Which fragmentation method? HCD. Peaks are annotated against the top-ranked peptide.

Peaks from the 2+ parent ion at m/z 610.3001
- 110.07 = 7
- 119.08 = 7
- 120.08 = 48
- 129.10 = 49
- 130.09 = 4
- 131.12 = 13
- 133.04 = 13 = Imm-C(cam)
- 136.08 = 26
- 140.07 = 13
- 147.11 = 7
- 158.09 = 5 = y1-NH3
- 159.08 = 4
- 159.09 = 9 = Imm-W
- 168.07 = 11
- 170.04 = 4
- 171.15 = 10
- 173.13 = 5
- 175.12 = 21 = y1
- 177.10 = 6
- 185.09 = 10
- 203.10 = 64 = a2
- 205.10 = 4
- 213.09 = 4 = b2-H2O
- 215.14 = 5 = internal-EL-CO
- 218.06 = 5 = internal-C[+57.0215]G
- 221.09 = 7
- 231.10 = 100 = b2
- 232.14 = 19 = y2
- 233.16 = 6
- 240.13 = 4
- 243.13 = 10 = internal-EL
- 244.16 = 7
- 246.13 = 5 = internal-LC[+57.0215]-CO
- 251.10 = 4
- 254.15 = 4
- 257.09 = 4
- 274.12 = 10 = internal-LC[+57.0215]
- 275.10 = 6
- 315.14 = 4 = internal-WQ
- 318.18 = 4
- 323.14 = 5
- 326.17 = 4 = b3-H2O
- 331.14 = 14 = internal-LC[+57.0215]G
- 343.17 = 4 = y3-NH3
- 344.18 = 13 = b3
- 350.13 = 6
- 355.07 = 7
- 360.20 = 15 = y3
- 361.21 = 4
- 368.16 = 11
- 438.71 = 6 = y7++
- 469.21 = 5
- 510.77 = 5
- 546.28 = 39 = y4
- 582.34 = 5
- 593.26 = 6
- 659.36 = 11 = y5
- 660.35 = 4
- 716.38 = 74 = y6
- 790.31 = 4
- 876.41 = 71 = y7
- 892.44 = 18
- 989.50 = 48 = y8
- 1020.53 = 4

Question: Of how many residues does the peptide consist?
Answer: 10 amino acid residues.

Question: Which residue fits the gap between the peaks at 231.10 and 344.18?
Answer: Difference 113.08, in line with leucine or isoleucine (L/I) (residue mass 113.08).

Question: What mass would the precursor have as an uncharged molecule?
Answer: 1218.586 Da, found by subtracting 1.00728 from the m/z and multiplying the difference by 2.

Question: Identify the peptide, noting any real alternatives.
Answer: TELC[+57.0215]GLWQGR (prob. 0.99)

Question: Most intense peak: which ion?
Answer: The identity of the m/z 231.10 peak is b2: the first 2 residues (TE), charge 1+.

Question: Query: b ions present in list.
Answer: b2 and b3.